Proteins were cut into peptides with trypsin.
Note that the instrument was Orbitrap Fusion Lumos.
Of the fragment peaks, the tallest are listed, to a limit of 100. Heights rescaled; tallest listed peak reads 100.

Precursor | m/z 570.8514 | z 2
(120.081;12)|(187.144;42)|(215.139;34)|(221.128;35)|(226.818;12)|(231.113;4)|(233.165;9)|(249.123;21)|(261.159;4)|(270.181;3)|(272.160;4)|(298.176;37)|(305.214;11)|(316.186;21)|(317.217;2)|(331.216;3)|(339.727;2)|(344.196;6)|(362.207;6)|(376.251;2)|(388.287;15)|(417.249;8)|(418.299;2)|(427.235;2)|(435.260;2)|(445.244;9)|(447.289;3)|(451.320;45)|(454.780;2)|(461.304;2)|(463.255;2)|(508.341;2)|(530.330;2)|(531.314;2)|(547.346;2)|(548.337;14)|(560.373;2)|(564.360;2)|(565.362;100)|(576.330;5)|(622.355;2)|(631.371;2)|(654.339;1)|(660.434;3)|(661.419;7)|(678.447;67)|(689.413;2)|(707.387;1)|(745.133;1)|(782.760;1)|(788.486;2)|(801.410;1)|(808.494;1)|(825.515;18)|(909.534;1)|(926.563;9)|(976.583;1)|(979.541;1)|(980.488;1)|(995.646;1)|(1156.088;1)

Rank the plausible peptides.
TLTFLNK(tmtpro), probability 99%

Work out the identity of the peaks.
565.362 y2, 678.447 y3, 451.320 y1, 187.144 a2, 298.176 b3-H2O, 221.128 internal TF-CO, 215.139 b2, 316.186 b3, 249.123 internal TF, 825.515 y4, 548.337 y2-NH3, 120.081 immonium F, 305.214 tag ion, 233.165 internal FL-CO, 926.563 y5, 445.244 b4-H2O, 661.419 y3-NH3, 344.196 internal LTF-H2O, 362.207 internal LTF, 261.159 internal FL, 231.113 internal TF-H2O, 660.434 y3-H2O, 463.255 b4, 435.260 a4, 454.780 y5-H2O^2, 909.534 y5-NH3, 808.494 y4-NH3

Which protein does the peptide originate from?
Large ribosomal subunit protein uL22 (rplV, Q6MJ19), residues 35 to 41.

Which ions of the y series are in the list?
y1, y2, y3, y4 and y5.

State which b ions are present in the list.
b2, b3 and b4.